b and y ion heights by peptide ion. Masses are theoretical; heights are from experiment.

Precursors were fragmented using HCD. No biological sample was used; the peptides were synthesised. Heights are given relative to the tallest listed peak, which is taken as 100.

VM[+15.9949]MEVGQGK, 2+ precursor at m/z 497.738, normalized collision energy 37
[147.1128, 40.04%] y1
[204.1343, 64.89%] y2
[247.1111, 65.04%] b2
[332.1928, 17.50%] y3
[378.1516, 3.70%] b3
[389.2143, 100.00%] y4
[448.2042, 3.71%] y8^2+
[488.2827, 84.96%] y5
[507.1942, 4.28%] b4
[617.3253, 50.44%] y6
[748.3658, 91.31%] y7
[895.4012, 11.94%] y8

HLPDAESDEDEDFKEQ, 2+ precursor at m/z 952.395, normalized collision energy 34
[147.0764, 1.84%] y1
[251.1503, 100.00%] b2
[276.1190, 2.10%] y2
[404.2140, 12.92%] y3
[463.2299, 2.20%] b4
[534.2671, 2.36%] b5
[551.2824, 8.22%] y4
[663.3097, 3.87%] b6
[666.3093, 2.41%] y5
[750.3417, 1.39%] b7
[795.3519, 2.32%] y6
[827.3235, 0.81%] y14^2+
[865.3687, 2.77%] b8
[910.3788, 1.87%] y7
[994.4113, 2.44%] b9
[1039.4215, 2.79%] y8
[1109.4382, 4.00%] b10
[1154.4484, 1.17%] y9
[1238.4807, 1.11%] b11
[1241.4805, 3.26%] y10
[1353.5077, 9.83%] b12
[1370.5231, 0.95%] y11
[1441.5602, 3.07%] y12
[1500.5762, 4.24%] b13
[1556.5870, 1.22%] y13
[1653.6399, 15.81%] y14
[1766.7239, 0.61%] y15

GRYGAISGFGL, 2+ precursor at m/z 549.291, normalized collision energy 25
[132.1019, 25.85%] y1
[189.1234, 83.54%] y2
[214.1299, 3.41%] b2
[336.1918, 14.28%] y3
[381.6983, 6.03%] b8^2+
[393.2133, 6.03%] y4
[434.2146, 1.00%] b4
[455.2325, 10.17%] b9^2+
[480.2453, 17.15%] y5
[483.7432, 18.37%] b10^2+
[505.2518, 10.00%] b5
[593.3293, 3.56%] y6
[618.3358, 43.85%] b6
[705.3679, 25.20%] b7
[721.3879, 1.08%] y8
[762.3893, 57.91%] b8
[909.4577, 100.00%] b9
[966.4792, 45.95%] b10

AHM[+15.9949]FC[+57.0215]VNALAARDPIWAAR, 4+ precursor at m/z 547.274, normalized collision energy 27
[175.1190, 2.92%] y1
[209.1033, 3.97%] b2
[252.1399, 1.78%] y4^2+
[317.1932, 6.03%] y3
[332.1225, 6.78%] b5^2+
[356.1387, 3.72%] b3
[381.6567, 3.81%] b6^2+
[438.6782, 5.79%] b7^2+
[474.1967, 13.60%] b8^2+
[492.7723, 1.55%] y8^2+
[503.2071, 3.21%] b4
[503.2725, 23.30%] y4
[528.2909, 22.14%] y9^2+
[563.8094, 100.00%] y10^2+
[620.3515, 56.25%] y11^2+
[655.8701, 34.47%] y12^2+
[663.2378, 14.20%] b5
[705.6840, 1.42%] y18^3+
[712.8915, 36.13%] y13^2+
[713.4093, 34.89%] y6
[737.3399, 5.27%] b13^2+
[762.4257, 2.90%] y14^2+
[785.8663, 3.50%] b14^2+
[842.4083, 2.62%] b15^2+
[876.3491, 4.09%] b7
[947.3862, 10.16%] b8

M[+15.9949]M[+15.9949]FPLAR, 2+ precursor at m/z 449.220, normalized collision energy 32
[175.1190, 24.61%] y1
[228.6501, 6.12%] y4^2+
[246.1561, 7.56%] y2
[295.0781, 19.25%] b2
[302.1843, 1.51%] y5^2+
[359.2401, 7.00%] y3
[375.7020, 9.63%] y6^2+
[442.1465, 3.67%] b3
[456.2929, 100.00%] y4
[603.3613, 58.98%] y5
[750.3967, 5.53%] y6

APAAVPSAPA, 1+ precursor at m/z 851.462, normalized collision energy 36
[169.0972, 35.18%] b2
[187.1077, 80.03%] y2
[240.1343, 100.00%] b3
[258.1448, 21.85%] y3
[311.1714, 92.19%] b4
[345.1768, 1.47%] y4
[410.2398, 21.78%] b5
[442.2296, 21.63%] y5
[507.2926, 1.04%] b6
[541.2980, 1.71%] y6
[594.3246, 1.57%] b7
[665.3617, 1.15%] b8

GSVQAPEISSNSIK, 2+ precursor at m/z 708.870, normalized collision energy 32
[145.0608, 1.21%] b2
[147.1128, 9.69%] y1
[244.1292, 3.94%] b3
[260.1969, 6.26%] y2
[347.2289, 6.40%] y3
[372.1878, 4.61%] b4
[443.2249, 7.55%] b5
[461.2718, 3.55%] y4
[487.7613, 12.88%] y9^2+
[523.2798, 1.88%] y10^2+
[548.3038, 6.16%] y5
[587.3091, 1.24%] y11^2+
[635.3359, 15.92%] y6
[669.3203, 0.70%] b7
[748.4199, 9.32%] y7
[782.4043, 0.90%] b8
[869.4363, 0.47%] b9
[877.4625, 4.67%] y8
[974.5153, 100.00%] y9
[1045.5524, 29.93%] y10
[1173.6110, 4.66%] y11

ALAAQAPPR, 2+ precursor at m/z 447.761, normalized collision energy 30
[175.1190, 15.49%] y1
[185.1284, 59.91%] b2
[256.1656, 33.67%] b3
[272.1717, 6.04%] y2
[284.6637, 3.31%] y5^2+
[320.1823, 1.28%] y6^2+
[327.2027, 5.60%] b4
[369.2245, 51.42%] y3
[440.2616, 57.42%] y4
[455.2613, 1.16%] b5
[568.3202, 50.78%] y5
[639.3573, 49.37%] y6
[710.3944, 100.00%] y7

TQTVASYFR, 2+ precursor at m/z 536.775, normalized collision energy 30
[175.1190, 9.78%] y1
[230.1135, 50.29%] b2
[322.1874, 1.61%] y2
[331.1612, 11.63%] b3
[485.2507, 5.89%] y3
[486.2509, 0.92%] y8^2+
[572.2827, 21.03%] y4
[643.3198, 58.94%] y5
[742.3882, 36.47%] y6
[843.4359, 100.00%] y7

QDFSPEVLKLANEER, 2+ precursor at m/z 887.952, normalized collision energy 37
[175.1190, 25.27%] y1
[244.0928, 47.00%] b2
[304.1616, 24.87%] y2
[391.1612, 30.37%] b3
[430.2352, 2.00%] y7^2+
[433.2041, 2.02%] y3
[478.1932, 6.88%] b4
[486.7773, 1.45%] y8^2+
[536.3115, 3.89%] y9^2+
[547.2471, 11.84%] y4
[600.8328, 2.33%] y10^2+
[618.2842, 43.99%] y5
[649.3591, 28.49%] y11^2+
[692.8752, 7.30%] y12^2+
[731.3682, 63.33%] y6
[766.4094, 5.37%] y13^2+
[859.4632, 65.58%] y7
[972.5472, 72.56%] y8
[1071.6157, 32.40%] y9
[1200.6583, 18.44%] y10
[1297.7111, 100.00%] y11
[1384.7430, 23.72%] y12
[1531.8115, 5.07%] y13

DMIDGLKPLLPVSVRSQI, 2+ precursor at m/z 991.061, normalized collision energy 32
[247.0747, 11.45%] b2
[360.1588, 6.46%] b3
[503.2936, 2.32%] y4
[532.2072, 22.80%] b5
[645.2913, 12.01%] b6
[668.9192, 9.95%] y12^2+
[689.3940, 3.62%] y6
[753.9719, 9.97%] y14^2+
[811.4854, 2.63%] y15^2+
[817.9686, 3.55%] b15^2+
[868.0275, 3.00%] y16^2+
[885.5153, 42.90%] y8
[925.5139, 1.96%] b17^2+
[933.5477, 4.50%] y17^2+
[983.5230, 1.88%] b9
[998.5993, 8.11%] y9
[1096.6071, 4.49%] b10
[1111.6833, 4.55%] y10
[1208.7361, 100.00%] y11
[1336.8311, 8.75%] y12

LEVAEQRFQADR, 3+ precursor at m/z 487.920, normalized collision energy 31
[175.1190, 10.35%] y1
[243.1339, 23.69%] b2
[290.1459, 0.49%] y2
[342.2024, 1.76%] b3
[361.1830, 1.03%] y3
[396.7092, 1.27%] y6^2+
[460.7385, 14.25%] y7^2+
[489.2416, 1.38%] y4
[525.2598, 8.60%] y8^2+
[560.7783, 40.31%] y9^2+
[610.3126, 100.00%] y10^2+
[636.3100, 2.10%] y5
[674.8339, 37.55%] y11^2+

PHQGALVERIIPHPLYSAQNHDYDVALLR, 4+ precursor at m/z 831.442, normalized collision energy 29
[175.1190, 3.44%] y1
[235.1190, 29.69%] b2
[363.1775, 4.97%] b3
[472.3242, 1.58%] y4
[491.2361, 1.15%] b5
[551.2880, 3.46%] y9^2+
[571.3926, 4.03%] y5
[607.8538, 5.01%] b11^2+
[625.6514, 1.11%] y16^3+
[671.3376, 1.39%] y17^3+
[703.3848, 2.91%] b19^3+
[703.3886, 2.91%] b7
[724.9097, 3.41%] b13^2+
[825.4278, 4.18%] b22^3+
[832.4312, 100.00%] b8
[832.9050, 7.79%] y14^2+
[849.4828, 3.86%] y7
[937.9734, 8.59%] y16^2+
[964.5098, 3.63%] y8
[987.5295, 6.38%] y26^3+
[988.5323, 5.86%] b9
[1030.2157, 10.36%] y27^3+
[1054.5736, 2.51%] b19^2+
[1055.0293, 4.48%] y18^2+
[1101.5687, 2.08%] y9
[1214.7004, 2.75%] b11

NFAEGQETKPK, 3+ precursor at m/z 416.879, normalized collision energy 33
[147.1128, 54.79%] y1
[237.1577, 6.39%] y4^2+
[244.1656, 100.00%] y2
[262.1186, 14.47%] b2
[333.1557, 7.10%] b3
[365.7083, 3.15%] y6^2+
[372.2605, 25.32%] y3
[394.2191, 24.61%] y7^2+
[458.7404, 15.75%] y8^2+
[462.1983, 2.38%] b4
[473.3082, 33.33%] y4
[494.2589, 13.16%] y9^2+
[567.7931, 6.99%] y10^2+
[602.3508, 37.96%] y5
[787.4308, 35.47%] y7
[916.4734, 3.93%] y8
[987.5106, 2.46%] y9